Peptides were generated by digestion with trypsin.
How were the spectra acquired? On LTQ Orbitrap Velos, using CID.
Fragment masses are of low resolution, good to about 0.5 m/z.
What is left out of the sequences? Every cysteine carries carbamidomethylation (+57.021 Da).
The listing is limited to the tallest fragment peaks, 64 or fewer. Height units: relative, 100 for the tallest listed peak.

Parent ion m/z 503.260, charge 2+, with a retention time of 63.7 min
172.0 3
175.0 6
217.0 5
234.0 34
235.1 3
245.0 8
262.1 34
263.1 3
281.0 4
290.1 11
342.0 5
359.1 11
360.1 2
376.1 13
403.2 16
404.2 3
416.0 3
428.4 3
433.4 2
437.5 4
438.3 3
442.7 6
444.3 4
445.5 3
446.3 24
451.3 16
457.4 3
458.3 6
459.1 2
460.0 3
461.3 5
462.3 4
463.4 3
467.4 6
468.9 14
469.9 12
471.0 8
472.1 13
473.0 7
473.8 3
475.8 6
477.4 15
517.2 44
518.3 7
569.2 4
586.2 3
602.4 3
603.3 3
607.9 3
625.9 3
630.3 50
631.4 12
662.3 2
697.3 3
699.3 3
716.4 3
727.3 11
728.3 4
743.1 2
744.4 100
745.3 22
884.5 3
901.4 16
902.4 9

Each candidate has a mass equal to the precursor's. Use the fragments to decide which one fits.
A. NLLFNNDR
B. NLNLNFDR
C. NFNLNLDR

Option: C; peptide: NFNLNLDR.

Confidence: high
Peak assignments: 744.4: y6; 630.3: y5; 517.2: y4; 262.1: b2; 234.0: a2; 446.3: y7 2+; 745.3: y6 iso1; 403.2: y3; 376.1: b3; 472.1: b4-NH3; 631.4: y5 iso1; 290.1: y2; 359.1: b3-NH3; 727.3: y6-NH3; 245.0: b2-NH3; 518.3: y4 iso1; 175.0: y1; 728.3: y6-NH3 iso1; 716.4: b6; 699.3: b6-NH3; 586.2: b5-NH3; 404.2: y3 iso1; 360.1: b3-NH3 iso1